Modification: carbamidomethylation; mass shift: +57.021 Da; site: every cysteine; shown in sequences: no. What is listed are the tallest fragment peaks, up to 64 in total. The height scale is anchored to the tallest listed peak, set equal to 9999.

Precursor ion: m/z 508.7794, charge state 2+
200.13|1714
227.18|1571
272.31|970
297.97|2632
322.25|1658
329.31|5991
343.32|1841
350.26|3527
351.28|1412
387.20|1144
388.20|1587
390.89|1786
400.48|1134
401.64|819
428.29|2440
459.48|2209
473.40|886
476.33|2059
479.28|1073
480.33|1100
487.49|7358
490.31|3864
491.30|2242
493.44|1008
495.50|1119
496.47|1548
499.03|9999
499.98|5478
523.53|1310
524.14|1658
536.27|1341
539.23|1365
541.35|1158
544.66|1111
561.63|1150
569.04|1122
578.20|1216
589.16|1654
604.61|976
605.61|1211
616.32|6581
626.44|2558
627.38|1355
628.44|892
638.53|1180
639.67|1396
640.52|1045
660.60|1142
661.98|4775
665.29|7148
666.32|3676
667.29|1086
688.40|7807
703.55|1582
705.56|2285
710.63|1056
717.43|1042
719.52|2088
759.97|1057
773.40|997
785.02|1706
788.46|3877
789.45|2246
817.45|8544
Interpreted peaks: 200.13 b2, 272.31 y2, 329.31 y3, 428.29 y4, 473.40 y8^2, 476.33 b4, 541.35 y5, 688.40 y6, 817.45 y7
ID: AQEFLVGPR, confident, 99%
Molecular formula: C46H73N13O13 | Theoretical neutral mass: 1015.5451 Da | Bond coverage: 7 of 8 | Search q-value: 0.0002

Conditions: Sampled organism(s): Magallana gigas. Sample details: material: gill mitochondria; extract: phosphoprotein-enriched mitochondrial proteins. The digest was prepared with trypsin. Fragment masses are of low resolution, good to about 0.5 m/z.